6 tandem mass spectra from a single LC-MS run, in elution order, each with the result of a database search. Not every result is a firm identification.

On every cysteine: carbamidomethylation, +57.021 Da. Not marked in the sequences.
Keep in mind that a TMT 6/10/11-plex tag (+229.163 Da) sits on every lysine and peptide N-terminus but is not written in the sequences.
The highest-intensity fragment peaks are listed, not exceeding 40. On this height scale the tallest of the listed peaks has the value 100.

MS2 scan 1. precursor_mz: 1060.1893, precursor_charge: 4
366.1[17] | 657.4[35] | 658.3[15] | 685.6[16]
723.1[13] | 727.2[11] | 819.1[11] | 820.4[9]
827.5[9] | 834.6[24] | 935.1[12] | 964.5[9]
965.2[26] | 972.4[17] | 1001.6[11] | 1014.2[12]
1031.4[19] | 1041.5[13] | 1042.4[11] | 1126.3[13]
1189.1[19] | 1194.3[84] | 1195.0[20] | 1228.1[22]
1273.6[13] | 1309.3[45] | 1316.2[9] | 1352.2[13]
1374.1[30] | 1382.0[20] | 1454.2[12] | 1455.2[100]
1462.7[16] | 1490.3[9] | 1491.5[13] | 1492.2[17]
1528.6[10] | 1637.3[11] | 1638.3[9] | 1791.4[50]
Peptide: no reliable match

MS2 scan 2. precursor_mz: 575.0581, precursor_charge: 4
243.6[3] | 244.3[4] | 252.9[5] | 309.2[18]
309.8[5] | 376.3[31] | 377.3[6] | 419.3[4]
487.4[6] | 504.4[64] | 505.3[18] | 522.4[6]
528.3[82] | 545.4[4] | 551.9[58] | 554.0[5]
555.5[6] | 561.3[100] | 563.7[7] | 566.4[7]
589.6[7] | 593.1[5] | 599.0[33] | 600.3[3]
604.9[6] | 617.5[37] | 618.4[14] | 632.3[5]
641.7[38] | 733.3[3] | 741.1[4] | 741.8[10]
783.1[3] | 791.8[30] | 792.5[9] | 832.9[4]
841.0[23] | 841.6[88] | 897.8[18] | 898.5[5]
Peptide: YEPNPHYHENAVIQK, good
Labelled peaks:
- y3(2+), 309.2
- y1, 376.3
- y1 iso1, 377.3
- y2-NH3, 487.4
- y2, 504.4
- y2 iso1, 505.3
- b2, 522.4
- b11(3+), 528.3
- b12(3+), 561.3
- b13(3+), 599.0
- y3, 617.5
- y3 iso1, 618.4
- b14(3+), 641.7
- b4, 733.3
- b11(2+), 791.8
- b12(2+), 841.0
- b13(2+), 897.8

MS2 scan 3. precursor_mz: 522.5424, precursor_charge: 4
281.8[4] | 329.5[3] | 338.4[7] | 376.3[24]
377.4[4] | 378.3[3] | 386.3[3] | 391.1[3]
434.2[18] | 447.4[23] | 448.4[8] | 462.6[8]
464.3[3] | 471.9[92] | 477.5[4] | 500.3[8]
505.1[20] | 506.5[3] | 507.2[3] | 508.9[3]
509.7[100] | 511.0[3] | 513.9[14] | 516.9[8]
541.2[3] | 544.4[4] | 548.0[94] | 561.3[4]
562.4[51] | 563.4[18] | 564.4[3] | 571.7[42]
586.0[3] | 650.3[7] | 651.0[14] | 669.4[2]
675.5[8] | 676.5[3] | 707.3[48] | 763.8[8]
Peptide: unknown

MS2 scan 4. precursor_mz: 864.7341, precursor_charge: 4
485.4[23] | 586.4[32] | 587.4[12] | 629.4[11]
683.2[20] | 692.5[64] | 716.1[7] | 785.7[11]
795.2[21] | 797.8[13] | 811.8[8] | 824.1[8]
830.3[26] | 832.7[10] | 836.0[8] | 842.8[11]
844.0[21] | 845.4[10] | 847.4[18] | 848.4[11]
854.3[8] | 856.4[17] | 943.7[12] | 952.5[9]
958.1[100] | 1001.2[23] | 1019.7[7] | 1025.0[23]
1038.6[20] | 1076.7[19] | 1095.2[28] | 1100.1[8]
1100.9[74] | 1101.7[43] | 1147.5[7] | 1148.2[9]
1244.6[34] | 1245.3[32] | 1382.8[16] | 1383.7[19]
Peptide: NITAPSRPPPGLTGQKPPLSTWDNSPLR, good
Labelled peaks:
- b7(2+), 485.4
- y5, 586.4
- y5 iso1, 587.4
- b4, 629.4
- b12(2+), 716.1
- b14(2+), 795.2
- y20(3+), 797.8
- b7-NH3, 952.5
- y27(3+) or a8, 1038.6
- y19(2+), 1147.5
- y21(2+), 1244.6
- y12, 1382.8

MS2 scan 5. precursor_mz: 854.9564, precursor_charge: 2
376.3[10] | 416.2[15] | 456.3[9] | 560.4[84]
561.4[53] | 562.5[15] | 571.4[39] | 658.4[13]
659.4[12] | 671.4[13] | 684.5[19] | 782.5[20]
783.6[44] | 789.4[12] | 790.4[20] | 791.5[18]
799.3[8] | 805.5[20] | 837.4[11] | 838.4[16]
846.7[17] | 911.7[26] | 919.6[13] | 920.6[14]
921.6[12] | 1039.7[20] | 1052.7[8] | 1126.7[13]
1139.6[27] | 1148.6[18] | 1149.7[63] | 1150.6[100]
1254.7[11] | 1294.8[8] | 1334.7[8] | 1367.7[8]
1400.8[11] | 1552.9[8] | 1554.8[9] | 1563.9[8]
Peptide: unidentified

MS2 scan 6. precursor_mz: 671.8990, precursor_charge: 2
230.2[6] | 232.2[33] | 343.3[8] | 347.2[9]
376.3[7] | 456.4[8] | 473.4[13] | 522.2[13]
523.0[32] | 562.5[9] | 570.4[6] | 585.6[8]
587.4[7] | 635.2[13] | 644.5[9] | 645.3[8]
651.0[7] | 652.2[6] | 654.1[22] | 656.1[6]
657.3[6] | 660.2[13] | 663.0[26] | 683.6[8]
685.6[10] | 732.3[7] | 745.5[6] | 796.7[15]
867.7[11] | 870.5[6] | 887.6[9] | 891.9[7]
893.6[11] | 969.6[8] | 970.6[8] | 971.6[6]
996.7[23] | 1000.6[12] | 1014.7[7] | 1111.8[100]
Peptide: none found

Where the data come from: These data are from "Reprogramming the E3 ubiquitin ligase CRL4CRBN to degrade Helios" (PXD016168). Source organism: Homo sapiens. Recorded for this sample: run type: fraction series; strain: Jurkat; material: cells; health: T-cell acute lymphoblastic leukemia cell line; time: 4 hours; tmt channels: vehicle (DMSO) x3, ALV1 1 µM, ALV2 1 µM; fraction: 14. Protease: trypsin. The measurements used Orbitrap Fusion Lumos as the mass spectrometer and CID for fragmentation. Fragments were measured at unit resolution, so match them within 0.5 m/z.